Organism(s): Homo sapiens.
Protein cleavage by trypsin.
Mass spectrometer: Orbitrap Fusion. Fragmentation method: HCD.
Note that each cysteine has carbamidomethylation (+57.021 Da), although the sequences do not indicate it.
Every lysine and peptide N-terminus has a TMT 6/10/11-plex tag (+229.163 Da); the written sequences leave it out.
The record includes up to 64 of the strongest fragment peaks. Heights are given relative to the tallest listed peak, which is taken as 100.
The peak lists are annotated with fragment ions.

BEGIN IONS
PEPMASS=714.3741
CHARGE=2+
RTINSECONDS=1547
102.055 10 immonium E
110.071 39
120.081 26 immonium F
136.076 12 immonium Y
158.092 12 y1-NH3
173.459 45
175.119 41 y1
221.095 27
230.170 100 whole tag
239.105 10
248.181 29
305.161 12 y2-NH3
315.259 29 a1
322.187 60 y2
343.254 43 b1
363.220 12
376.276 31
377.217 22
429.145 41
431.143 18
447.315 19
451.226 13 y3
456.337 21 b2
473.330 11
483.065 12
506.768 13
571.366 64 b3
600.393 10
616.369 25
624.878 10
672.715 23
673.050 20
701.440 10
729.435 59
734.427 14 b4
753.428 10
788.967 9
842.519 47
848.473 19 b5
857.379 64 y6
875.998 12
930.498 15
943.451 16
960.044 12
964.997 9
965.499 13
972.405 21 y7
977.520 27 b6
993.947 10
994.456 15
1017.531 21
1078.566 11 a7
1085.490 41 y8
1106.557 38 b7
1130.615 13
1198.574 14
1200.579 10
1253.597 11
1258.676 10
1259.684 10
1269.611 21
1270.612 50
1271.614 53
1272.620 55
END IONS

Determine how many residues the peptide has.
It contains 9 residues.

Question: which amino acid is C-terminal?
R, arginine.

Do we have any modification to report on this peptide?
Nope.

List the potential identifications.
IIDYNEEFR (prob. 0.99)

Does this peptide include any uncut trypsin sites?
None.